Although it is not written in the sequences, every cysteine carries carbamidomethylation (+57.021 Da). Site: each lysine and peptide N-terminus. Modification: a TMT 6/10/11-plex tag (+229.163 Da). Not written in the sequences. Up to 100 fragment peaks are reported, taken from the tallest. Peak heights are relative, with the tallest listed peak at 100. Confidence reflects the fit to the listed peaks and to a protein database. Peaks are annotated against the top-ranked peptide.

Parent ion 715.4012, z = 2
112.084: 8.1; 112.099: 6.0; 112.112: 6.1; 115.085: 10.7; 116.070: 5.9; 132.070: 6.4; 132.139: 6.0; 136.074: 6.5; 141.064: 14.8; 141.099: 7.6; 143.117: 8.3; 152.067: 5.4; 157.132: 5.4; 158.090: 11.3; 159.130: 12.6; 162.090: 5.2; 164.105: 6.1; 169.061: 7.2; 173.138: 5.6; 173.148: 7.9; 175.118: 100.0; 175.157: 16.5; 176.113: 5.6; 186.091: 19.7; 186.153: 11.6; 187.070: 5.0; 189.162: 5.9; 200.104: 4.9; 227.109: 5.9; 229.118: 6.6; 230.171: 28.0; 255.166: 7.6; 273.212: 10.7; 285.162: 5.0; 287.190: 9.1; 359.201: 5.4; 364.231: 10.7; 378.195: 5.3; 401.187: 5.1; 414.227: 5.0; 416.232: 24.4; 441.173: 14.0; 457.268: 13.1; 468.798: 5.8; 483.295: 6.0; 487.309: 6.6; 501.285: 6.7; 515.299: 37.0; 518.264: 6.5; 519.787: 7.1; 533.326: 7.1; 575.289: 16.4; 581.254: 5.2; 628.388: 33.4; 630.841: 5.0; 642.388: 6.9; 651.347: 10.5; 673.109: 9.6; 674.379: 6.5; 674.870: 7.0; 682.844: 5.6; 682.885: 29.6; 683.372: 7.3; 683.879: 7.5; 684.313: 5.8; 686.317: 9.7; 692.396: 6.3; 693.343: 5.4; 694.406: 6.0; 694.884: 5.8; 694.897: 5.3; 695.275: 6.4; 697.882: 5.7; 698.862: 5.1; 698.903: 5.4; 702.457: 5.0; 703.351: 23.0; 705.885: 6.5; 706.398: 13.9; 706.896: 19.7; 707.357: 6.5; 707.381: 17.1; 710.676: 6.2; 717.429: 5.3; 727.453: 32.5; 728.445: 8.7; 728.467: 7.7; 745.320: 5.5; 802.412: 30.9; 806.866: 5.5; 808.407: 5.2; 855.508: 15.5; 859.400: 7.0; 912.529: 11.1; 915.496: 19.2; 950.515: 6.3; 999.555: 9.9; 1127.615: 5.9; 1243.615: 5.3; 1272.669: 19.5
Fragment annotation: 175.12 y(1); 518.26 y(6); 575.29 y(7); 703.35 y(8); 802.41 y(9); 915.50 y(10); 287.19 b(1); 416.23 b(2); 515.30 b(3); 628.39 b(4); 727.45 b(5); 855.51 b(6); 912.53 b(7); 999.56 b(8); 1127.62 b(10); 158.09 y(1)-17; 686.32 y(8)-17; 487.31 a(3); 706.40 parent-18^2; 200.10 int. AGA; 229.12 int. EV; 230.17 intact tag; 706.90 parent-18^2+i
Peptide: GEVLVQGSGAGAR (prob. 0.99)
Modifications: only the fixed ones
Calculated monoisotopic mass: 1428.7888 Da
Intensity explained: 44%
Backbone bonds with an ion: 10 of 12
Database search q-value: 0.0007
Measured neutral mass: 1428.788 Da
Residues whose order the peaks leave open: G9-A10, G11-A12

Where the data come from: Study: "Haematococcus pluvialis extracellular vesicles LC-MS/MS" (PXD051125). Experimental condition: organism: Haematococcus pluvialis; material: extracellular vesicles from culture medium; treatment: high light (350 µmol/m2/s) and sodium acetate (45 mM) stress; extract: exosome protein extraction kit, tryptic peptides; method: TMT labelling, HPLC fractionation, LC-MS/MS. Proteins were digested with trypsin.